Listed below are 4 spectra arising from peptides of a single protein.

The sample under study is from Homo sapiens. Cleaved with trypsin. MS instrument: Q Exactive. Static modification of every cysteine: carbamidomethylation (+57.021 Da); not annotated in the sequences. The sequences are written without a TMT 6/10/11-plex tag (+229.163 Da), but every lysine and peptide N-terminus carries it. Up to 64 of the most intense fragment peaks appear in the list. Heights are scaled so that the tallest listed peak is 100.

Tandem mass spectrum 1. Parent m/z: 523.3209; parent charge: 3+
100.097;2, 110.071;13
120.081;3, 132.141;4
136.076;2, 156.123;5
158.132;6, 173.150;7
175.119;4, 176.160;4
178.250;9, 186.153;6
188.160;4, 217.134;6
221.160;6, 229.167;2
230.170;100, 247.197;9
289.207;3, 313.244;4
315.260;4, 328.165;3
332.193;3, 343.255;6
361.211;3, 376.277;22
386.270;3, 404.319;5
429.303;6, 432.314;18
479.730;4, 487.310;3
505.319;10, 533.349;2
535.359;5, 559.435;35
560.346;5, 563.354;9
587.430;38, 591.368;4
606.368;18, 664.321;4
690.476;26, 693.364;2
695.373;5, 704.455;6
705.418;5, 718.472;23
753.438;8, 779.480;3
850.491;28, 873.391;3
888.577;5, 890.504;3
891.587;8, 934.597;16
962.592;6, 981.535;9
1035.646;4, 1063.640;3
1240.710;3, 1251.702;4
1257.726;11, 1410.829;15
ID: KMPFTEK
ID confidence: near certain
Interpreted peaks:
100.097;2 n/a, 110.071;13 n/a
120.081;3 immonium F, 132.141;4 n/a
136.076;2 n/a, 156.123;5 n/a
158.132;6 n/a, 173.150;7 n/a
175.119;4 n/a, 176.160;4 n/a
178.250;9 n/a, 186.153;6 n/a
188.160;4 n/a, 217.134;6 n/a
221.160;6 n/a, 229.167;2 n/a
230.170;100 intact tag, 247.197;9 n/a
289.207;3 n/a, 313.244;4 n/a
315.260;4 n/a, 328.165;3 n/a
332.193;3 n/a, 343.255;6 n/a
361.211;3 n/a, 376.277;22 y1
386.270;3 n/a, 404.319;5 n/a
429.303;6 n/a, 432.314;18 n/a
479.730;4 n/a, 487.310;3 y2-H2O
505.319;10 y2, 533.349;2 n/a
535.359;5 n/a, 559.435;35 a1
560.346;5 n/a, 563.354;9 n/a
587.430;38 b1, 591.368;4 n/a
606.368;18 y3, 664.321;4 n/a
690.476;26 a2, 693.364;2 n/a
695.373;5 n/a, 704.455;6 n/a
705.418;5 n/a, 718.472;23 b2
753.438;8 y4, 779.480;3 n/a
850.491;28 y5, 873.391;3 n/a
888.577;5 n/a, 890.504;3 n/a
891.587;8 n/a, 934.597;16 a4
962.592;6 b4, 981.535;9 y6
1035.646;4 a5, 1063.640;3 b5
1240.710;3 n/a, 1251.702;4 n/a
1257.726;11 n/a, 1410.829;15 n/a

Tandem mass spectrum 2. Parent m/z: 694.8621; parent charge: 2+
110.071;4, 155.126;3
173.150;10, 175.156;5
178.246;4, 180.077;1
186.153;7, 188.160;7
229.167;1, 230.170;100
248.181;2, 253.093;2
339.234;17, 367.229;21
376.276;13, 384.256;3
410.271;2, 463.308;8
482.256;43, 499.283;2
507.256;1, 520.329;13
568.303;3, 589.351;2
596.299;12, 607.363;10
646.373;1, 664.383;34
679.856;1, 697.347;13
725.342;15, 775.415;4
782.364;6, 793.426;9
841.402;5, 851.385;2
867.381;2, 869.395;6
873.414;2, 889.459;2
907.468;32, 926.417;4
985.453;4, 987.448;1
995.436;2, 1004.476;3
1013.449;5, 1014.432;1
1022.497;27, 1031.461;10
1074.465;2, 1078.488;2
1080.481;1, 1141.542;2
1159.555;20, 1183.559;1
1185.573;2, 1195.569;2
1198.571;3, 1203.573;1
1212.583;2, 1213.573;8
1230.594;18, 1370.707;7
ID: HDNEGSGSK
ID confidence: near certain
Interpreted peaks:
110.071;4 immonium H, 155.126;3 n/a
173.150;10 n/a, 175.156;5 n/a
178.246;4 n/a, 180.077;1 n/a
186.153;7 n/a, 188.160;7 n/a
229.167;1 n/a, 230.170;100 intact tag
248.181;2 n/a, 253.093;2 n/a
339.234;17 a1, 367.229;21 b1
376.276;13 y1, 384.256;3 n/a
410.271;2 n/a, 463.308;8 y2
482.256;43 b2, 499.283;2 n/a
507.256;1 n/a, 520.329;13 y3
568.303;3 a3, 589.351;2 y4-H2O
596.299;12 b3, 607.363;10 y4
646.373;1 y5-H2O, 664.383;34 y5
679.856;1 n/a, 697.347;13 a4
725.342;15 b4, 775.415;4 y6-H2O
782.364;6 b5, 793.426;9 y6
841.402;5 a6, 851.385;2 b6-H2O
867.381;2 n/a, 869.395;6 b6
873.414;2 n/a, 889.459;2 y7-H2O
907.468;32 y7, 926.417;4 b7
985.453;4 a8, 987.448;1 n/a
995.436;2 b8-H2O, 1004.476;3 y8-H2O
1013.449;5 b8, 1014.432;1 n/a
1022.497;27 y8, 1031.461;10 n/a
1074.465;2 n/a, 1078.488;2 n/a
1080.481;1 n/a, 1141.542;2 n/a
1159.555;20 n/a, 1183.559;1 n/a
1185.573;2 n/a, 1195.569;2 n/a
1198.571;3 n/a, 1203.573;1 n/a
1212.583;2 n/a, 1213.573;8 n/a
1230.594;18 n/a, 1370.707;7 n/a

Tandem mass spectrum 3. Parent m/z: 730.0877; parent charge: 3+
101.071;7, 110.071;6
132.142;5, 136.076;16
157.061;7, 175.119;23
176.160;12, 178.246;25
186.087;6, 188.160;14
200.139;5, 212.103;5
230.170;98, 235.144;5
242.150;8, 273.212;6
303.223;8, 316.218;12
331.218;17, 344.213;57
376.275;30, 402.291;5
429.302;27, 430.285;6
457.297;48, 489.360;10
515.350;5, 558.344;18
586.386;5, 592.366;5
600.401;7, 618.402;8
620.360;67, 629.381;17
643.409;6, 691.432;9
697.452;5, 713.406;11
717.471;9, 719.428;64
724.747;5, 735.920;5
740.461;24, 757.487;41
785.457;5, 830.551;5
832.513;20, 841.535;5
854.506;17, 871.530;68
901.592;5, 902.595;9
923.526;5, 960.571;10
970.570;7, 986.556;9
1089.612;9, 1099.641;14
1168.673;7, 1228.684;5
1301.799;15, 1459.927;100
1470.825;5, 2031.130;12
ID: NIYVLQELDNPGAKR
ID confidence: near certain
Interpreted peaks:
101.071;7 immonium Q, 110.071;6 n/a
132.142;5 n/a, 136.076;16 immonium Y
157.061;7 n/a, 175.119;23 y1
176.160;12 n/a, 178.246;25 n/a
186.087;6 n/a, 188.160;14 n/a
200.139;5 n/a, 212.103;5 internal NP
230.170;98 intact tag, 235.144;5 n/a
242.150;8 internal LQ, 273.212;6 n/a
303.223;8 n/a, 316.218;12 a1
331.218;17 n/a, 344.213;57 b1
376.275;30 n/a, 402.291;5 n/a
429.302;27 a2, 430.285;6 n/a
457.297;48 b2, 489.360;10 n/a
515.350;5 y2-NH3, 558.344;18 n/a
586.386;5 y3-NH3, 592.366;5 a3
600.401;7 n/a, 618.402;8 n/a
620.360;67 b3, 629.381;17 n/a
643.409;6 y4-NH3, 691.432;9 a4
697.452;5 n/a, 713.406;11 n/a
717.471;9 n/a, 719.428;64 b4
724.747;5 n/a, 735.920;5 n/a
740.461;24 y5-NH3, 757.487;41 y5
785.457;5 n/a, 830.551;5 n/a
832.513;20 b5, 841.535;5 n/a
854.506;17 y6-NH3, 871.530;68 y6
901.592;5 n/a, 902.595;9 n/a
923.526;5 n/a, 960.571;10 b6
970.570;7 n/a, 986.556;9 y7
1089.612;9 b7, 1099.641;14 y8
1168.673;7 n/a, 1228.684;5 y9
1301.799;15 n/a, 1459.927;100 n/a
1470.825;5 n/a, 2031.130;12 n/a

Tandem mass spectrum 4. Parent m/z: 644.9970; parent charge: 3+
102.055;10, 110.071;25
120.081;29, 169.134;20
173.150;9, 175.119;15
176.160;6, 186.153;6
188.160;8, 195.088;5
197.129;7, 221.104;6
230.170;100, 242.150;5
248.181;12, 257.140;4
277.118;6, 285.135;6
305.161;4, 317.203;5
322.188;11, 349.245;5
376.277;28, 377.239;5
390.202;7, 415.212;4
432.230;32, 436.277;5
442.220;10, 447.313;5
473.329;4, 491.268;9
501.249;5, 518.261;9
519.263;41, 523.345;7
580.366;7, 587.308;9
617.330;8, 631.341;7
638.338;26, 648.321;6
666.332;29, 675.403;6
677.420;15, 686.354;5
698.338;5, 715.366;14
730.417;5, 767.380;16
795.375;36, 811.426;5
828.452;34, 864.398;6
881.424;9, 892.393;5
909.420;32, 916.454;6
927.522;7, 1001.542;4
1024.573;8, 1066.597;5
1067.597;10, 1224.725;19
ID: SDSFENPVLQQHFR
ID confidence: near certain
Interpreted peaks:
102.055;10 immonium E, 110.071;25 immonium H
120.081;29 immonium F, 169.134;20 internal PV-CO
173.150;9 n/a, 175.119;15 y1
176.160;6 n/a, 186.153;6 n/a
188.160;8 n/a, 195.088;5 n/a
197.129;7 internal PV, 221.104;6 n/a
230.170;100 intact tag, 242.150;5 internal LQ
248.181;12 n/a, 257.140;4 internal HF-CO
277.118;6 internal FE, 285.135;6 internal HF
305.161;4 y2-NH3, 317.203;5 b1
322.188;11 y2, 349.245;5 n/a
376.277;28 n/a, 377.239;5 n/a
390.202;7 n/a, 415.212;4 n/a
432.230;32 b2, 436.277;5 n/a
442.220;10 y3-NH3, 447.313;5 n/a
473.329;4 n/a, 491.268;9 a3
501.249;5 b3-H2O, 518.261;9 n/a
519.263;41 b3, 523.345;7 n/a
580.366;7 n/a, 587.308;9 y4
617.330;8 n/a, 631.341;7 n/a
638.338;26 a4, 648.321;6 b4-H2O
666.332;29 b4, 675.403;6 n/a
677.420;15 n/a, 686.354;5 n/a
698.338;5 y5-NH3, 715.366;14 y5
730.417;5 n/a, 767.380;16 a5
795.375;36 b5, 811.426;5 y6-NH3
828.452;34 y6, 864.398;6 n/a
881.424;9 a6, 892.393;5 b6-NH3
909.420;32 b6, 916.454;6 n/a
927.522;7 y7, 1001.542;4 n/a
1024.573;8 y8, 1066.597;5 n/a
1067.597;10 n/a, 1224.725;19 n/a

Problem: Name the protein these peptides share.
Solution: X-ray repair cross-complementing protein 6 (XRCC6, P12956).

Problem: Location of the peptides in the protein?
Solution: NIYVLQELDNPGAKR (101-115), KMPFTEK (445-451), SDSFENPVLQQHFR (475-488), HDNEGSGSK (545-553).

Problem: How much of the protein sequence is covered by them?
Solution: Coverage: 45 of 609 residues, 7%.